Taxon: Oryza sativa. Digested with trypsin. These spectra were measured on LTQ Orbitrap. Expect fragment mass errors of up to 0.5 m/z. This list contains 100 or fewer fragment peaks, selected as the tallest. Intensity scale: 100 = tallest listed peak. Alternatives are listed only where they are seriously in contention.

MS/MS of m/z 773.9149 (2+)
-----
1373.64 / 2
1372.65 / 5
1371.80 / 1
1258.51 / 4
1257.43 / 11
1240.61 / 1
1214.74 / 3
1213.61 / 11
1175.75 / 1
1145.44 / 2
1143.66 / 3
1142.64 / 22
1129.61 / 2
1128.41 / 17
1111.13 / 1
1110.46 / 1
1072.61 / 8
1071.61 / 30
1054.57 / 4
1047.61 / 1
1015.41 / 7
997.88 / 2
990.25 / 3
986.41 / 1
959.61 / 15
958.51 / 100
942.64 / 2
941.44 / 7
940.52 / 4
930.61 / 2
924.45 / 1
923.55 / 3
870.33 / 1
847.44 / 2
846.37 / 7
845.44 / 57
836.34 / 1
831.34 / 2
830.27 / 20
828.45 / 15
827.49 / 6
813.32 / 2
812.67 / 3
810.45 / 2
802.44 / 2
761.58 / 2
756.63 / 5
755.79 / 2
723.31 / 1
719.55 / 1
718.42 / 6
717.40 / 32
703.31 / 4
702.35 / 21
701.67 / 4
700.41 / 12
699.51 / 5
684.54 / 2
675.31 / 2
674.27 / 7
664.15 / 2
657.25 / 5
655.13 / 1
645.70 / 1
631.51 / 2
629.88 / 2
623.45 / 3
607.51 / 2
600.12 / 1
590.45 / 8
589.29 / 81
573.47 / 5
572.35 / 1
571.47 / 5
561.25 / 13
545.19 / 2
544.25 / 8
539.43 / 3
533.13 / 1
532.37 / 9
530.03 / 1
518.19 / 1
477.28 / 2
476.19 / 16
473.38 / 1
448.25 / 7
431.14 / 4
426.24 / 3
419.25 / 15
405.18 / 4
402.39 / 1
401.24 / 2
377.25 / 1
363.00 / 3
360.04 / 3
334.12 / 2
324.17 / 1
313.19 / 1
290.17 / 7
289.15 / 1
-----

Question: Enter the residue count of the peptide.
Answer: 14 residues long.

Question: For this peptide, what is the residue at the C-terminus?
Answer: R, that is, arginine.

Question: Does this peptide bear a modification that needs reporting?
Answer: No reportable modification.

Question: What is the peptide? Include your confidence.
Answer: YGIAAILQQGLEDR
ID confidence: confident

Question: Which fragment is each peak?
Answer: 958.51 [y8] | 589.29 [y5 or b6] | 845.44 [y7] | 717.40 [y6] | 1071.61 [y9] | 1142.64 [y10] | 702.35 [b7] | 830.27 [b8] | 1128.41 [b11] | 476.19 [b5] | 419.25 [y3] | 959.61 [y8 iso1] | 828.45 [y7-NH3] | 561.25 [a6] | 700.41 [y6-NH3] | 1257.43 [b12] | 1213.61 [y11] | 532.37 [y4] | 1072.61 [y9 iso1] | 1015.41 [b10] | 448.25 [a5] | 846.37 [y7 iso1] | 290.17 [y2] | 827.49 [y7-H2O] | 718.42 [y6 iso1] | 1372.65 [b13] | 703.31 [b7 iso1] | 1054.57 [y9-NH3] | 405.18 [b4] | 1258.51 [b12 iso1] | 1143.66 [y10 iso1] | 1214.74 [y11 iso1] | 334.12 [b3] | 1129.61 [b11 iso1] | 607.51 [y11 2+] | 1373.64 [b13 iso1] | 477.28 [b5 iso1] | 813.32 [b8-NH3] | 401.24 [y3-H2O] | 831.34 [b8 iso1]

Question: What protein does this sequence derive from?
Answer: HEAT repeat, putative (Q53K35), residues 1337 to 1350; number of other genes with the same peptide: 3.

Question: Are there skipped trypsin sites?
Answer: No missed cleavages.

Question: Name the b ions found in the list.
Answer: b3, b4, b5, b7, b8, b10, b11, b12 and b13.

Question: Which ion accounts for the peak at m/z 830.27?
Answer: It is b8 at m/z 830.27: the first 8 residues (YGIAAILQ), charge 1+.